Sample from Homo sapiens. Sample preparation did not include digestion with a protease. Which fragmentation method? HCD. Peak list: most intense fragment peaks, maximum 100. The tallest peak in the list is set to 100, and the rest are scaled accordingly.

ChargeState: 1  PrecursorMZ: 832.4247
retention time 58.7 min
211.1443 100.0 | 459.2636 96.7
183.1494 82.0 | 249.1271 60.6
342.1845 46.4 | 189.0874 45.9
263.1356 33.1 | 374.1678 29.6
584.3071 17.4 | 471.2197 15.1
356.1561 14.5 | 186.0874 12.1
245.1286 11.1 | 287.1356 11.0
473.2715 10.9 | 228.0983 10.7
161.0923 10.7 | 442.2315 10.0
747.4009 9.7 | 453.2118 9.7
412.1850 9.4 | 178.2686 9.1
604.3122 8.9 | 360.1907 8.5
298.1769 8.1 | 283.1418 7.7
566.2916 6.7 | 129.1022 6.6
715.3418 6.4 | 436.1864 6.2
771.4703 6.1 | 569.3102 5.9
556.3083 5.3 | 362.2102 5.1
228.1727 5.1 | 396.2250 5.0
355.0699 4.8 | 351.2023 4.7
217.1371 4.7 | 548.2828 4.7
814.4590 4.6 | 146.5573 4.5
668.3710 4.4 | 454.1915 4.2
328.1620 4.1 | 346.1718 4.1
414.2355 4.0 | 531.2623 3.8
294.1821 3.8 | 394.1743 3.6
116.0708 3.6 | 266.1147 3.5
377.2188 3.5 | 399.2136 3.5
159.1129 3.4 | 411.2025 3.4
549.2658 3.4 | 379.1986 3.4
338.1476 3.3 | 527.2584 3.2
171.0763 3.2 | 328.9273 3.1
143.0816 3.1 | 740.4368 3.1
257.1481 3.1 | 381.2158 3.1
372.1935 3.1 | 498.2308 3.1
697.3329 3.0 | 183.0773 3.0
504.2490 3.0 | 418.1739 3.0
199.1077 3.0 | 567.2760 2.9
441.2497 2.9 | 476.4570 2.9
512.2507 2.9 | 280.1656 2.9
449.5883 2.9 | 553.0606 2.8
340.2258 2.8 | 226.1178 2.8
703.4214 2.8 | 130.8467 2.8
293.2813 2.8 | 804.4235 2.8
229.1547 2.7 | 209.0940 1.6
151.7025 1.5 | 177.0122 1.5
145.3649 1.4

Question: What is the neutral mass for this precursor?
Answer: A neutral mass of 831.417 Da follows from (m/z − 1.00728) × 1.

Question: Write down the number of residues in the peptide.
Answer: 8 residues in total.

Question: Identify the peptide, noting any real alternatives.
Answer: {"STGQPIMV": "99%"}

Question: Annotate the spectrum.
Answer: 161.0923 = a2, 189.0874 = b2, 249.1271 = y2, 283.1418 = internal-GQP, 287.1356 = internal-TGQ, 342.1845 = internal-PIM, 346.1718 = a4, 356.1561 = b4-H2O, 362.2102 = y3, 374.1678 = b4, 396.2250 = internal-GQPI, 441.2497 = y4-H2O, 453.2118 = b5-H2O, 454.1915 = b5-NH3, 459.2636 = y4, 471.2197 = b5, 556.3083 = a6, 566.2916 = b6-H2O, 567.2760 = b6-NH3, 584.3071 = b6, 697.3329 = b7-H2O, 715.3418 = b7